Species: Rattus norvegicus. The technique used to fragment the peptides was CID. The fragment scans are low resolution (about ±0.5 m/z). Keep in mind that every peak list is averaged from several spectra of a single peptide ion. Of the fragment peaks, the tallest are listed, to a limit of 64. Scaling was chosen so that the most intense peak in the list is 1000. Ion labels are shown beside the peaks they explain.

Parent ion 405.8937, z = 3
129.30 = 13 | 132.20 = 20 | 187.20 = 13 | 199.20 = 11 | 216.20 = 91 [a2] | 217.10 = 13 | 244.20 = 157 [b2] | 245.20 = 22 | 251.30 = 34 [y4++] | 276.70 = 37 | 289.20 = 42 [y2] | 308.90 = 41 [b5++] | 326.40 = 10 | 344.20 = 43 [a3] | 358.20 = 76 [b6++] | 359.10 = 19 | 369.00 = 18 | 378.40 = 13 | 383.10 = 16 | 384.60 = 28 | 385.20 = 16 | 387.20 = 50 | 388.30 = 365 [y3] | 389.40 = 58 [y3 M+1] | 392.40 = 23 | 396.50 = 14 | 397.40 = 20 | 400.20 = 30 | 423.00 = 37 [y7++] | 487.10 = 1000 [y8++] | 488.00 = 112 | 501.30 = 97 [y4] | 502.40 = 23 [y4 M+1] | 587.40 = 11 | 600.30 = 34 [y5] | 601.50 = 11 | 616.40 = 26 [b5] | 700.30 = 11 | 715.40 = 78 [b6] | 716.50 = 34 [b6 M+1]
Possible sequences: {"GWKPM[+15.9949]VIVNR": 0.99}
Modifications: oxidation on M5 | Matched intensity: 81%